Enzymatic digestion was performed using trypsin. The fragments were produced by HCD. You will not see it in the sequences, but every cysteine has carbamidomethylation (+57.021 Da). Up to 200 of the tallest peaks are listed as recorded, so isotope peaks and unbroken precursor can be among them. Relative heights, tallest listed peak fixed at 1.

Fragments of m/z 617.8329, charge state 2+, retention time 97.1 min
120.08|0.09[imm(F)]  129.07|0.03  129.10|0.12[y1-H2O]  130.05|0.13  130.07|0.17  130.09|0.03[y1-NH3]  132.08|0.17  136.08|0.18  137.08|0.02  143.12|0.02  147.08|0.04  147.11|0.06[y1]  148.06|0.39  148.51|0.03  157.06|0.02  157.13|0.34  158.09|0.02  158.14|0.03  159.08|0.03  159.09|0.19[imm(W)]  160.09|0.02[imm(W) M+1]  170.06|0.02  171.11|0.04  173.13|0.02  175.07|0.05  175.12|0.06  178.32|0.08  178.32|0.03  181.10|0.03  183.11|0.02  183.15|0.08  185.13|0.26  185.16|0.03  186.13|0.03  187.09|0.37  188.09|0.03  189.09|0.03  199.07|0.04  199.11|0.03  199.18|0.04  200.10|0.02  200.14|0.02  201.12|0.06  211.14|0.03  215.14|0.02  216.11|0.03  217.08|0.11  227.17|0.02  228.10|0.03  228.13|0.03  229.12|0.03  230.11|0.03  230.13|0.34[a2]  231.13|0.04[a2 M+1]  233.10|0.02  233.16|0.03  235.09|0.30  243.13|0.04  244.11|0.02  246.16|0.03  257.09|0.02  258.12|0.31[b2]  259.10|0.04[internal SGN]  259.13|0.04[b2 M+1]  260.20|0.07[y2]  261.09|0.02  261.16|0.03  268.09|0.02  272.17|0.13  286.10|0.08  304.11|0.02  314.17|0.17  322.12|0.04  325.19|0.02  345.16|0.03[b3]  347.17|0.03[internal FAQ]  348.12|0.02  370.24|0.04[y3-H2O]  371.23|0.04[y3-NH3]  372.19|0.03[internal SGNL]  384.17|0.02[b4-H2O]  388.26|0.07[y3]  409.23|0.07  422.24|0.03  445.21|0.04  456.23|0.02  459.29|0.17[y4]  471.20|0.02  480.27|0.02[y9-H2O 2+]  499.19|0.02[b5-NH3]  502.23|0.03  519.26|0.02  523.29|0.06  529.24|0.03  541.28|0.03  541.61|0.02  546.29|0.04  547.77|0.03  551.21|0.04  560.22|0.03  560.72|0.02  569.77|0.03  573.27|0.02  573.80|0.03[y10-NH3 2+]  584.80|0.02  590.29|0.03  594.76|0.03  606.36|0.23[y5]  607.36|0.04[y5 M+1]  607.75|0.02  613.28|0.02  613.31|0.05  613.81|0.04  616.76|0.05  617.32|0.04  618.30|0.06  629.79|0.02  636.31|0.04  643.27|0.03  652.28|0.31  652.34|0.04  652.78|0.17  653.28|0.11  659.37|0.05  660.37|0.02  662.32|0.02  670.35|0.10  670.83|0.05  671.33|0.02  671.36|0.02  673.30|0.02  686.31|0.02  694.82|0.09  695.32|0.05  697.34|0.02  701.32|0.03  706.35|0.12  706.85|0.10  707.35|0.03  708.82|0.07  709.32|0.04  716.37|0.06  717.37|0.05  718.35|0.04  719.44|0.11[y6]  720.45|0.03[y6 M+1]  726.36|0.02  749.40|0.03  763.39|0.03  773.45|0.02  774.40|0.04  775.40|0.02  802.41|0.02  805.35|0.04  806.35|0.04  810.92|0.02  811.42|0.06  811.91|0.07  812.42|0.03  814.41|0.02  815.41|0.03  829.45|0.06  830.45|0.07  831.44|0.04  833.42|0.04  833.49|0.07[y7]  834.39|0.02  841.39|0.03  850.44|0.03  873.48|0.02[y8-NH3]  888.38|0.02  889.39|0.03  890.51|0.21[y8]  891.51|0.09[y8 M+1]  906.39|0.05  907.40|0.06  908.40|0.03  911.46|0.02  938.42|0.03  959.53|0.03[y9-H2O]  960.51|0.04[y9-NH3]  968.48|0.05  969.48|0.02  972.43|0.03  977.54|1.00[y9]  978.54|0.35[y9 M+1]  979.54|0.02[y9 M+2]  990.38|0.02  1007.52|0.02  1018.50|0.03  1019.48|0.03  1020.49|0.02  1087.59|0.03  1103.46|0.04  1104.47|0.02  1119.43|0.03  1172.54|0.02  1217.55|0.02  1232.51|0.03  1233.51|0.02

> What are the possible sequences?
AWSGNLFAQLK (prob. 99%)

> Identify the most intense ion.
The signal at m/z 977.54 corresponds to y9, namely the last 9 residues (SGNLFAQLK), charge 1+.

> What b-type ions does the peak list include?
b2 and b3.

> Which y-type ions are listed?
y1, y2, y3, y4, y5, y6, y7, y8 and y9.